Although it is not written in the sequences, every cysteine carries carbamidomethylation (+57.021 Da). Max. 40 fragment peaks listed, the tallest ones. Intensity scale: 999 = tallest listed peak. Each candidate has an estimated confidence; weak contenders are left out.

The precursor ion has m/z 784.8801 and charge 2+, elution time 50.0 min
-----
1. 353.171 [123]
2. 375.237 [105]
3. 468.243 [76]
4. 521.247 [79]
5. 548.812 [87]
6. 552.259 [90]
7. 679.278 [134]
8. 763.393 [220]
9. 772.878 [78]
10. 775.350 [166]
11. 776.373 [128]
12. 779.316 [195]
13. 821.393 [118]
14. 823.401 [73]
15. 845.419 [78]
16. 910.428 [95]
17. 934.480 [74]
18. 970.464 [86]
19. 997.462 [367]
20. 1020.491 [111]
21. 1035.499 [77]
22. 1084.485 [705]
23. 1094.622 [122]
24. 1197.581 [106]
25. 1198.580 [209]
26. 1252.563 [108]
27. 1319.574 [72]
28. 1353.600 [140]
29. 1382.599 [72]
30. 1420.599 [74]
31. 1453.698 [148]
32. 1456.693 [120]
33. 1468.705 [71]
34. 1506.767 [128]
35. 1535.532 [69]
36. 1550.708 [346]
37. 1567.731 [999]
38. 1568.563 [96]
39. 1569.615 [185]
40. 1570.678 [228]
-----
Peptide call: GNSLLSSM(+15.99)SVSDLSR
Estimated confidence: high
Runners-up: n/a
Precursor error: -3.5 ppm
Backbone bonds with an ion: 6 of 14
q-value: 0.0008
From protein: Ig-like domain-containing protein (A0A8C1RB39)
Residues: 160-174
Precursor neutral mass: 1567.746 Da
Order not shown by the fragments: G1-L4, S9-D12, L13-R15
Interpreted peaks:
1084.49,y10
997.46,y9
763.39,y7
776.37,parent-NH3(2+)
1020.49,y10-CH4SO
1197.58,y11
375.24,y3
910.43,y8
468.24,b5-NH3

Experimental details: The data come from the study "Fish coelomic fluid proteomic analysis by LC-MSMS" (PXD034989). Peptides were generated by digestion with trypsin. Instrument used: timsTOF Pro.